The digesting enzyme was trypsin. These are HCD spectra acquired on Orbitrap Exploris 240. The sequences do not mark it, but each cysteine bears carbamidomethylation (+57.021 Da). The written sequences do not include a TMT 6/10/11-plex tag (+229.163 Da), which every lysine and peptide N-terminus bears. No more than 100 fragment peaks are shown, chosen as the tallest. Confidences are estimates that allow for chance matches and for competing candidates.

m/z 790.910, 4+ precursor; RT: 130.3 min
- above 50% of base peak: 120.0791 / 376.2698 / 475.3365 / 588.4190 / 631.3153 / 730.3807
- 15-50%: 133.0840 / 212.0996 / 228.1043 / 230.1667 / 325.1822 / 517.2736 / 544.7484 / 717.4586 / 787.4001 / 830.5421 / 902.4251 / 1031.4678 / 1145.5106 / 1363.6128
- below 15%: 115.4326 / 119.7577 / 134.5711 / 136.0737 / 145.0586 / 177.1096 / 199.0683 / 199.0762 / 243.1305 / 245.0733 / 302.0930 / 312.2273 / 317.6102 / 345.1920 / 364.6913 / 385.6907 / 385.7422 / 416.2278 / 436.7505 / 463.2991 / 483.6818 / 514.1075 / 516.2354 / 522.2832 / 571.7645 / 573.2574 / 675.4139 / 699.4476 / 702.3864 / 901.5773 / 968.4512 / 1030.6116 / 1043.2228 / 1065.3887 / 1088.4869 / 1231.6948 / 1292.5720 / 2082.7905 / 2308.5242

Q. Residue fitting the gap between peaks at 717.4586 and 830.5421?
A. Subtraction gives 113.0835, which matches the residue mass of leucine or isoleucine (L/I) (113.0841).

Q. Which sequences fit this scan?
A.
  DATNVGDEGGFAPNILENSEALELVK (probable)

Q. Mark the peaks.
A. 376.2698 [y1], 475.3365 [y2], 588.4190 [y3], 717.4586 [y4], 830.5421 [y5], 901.5773 [y6], 1030.6116 [y7], 1231.6948 [y9], 345.1920 [b1], 416.2278 [b2], 517.2736 [b3], 631.3153 [b4], 730.3807 [b5], 787.4001 [b6], 902.4251 [b7], 1031.4678 [b8], 1088.4869 [b9], 1145.5106 [b10], 1292.5720 [b11], 1363.6128 [b12], 699.4476 [y4-18], 702.3864 [a5], 212.0996 [internal-PN], 243.1305 [internal-LE], 245.0733 [internal-DE], 302.0930 [internal-GDE], 325.1822 [internal-PNI], 120.0791 [imm(F)], 230.1667 [intact tag]

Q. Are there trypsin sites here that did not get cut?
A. Zero missed sites.

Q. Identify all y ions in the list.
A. y1, y2, y3, y4, y5, y6, y7 and y9.

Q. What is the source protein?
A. Gamma-enolase (Eno2, P17183), residues 203 to 228.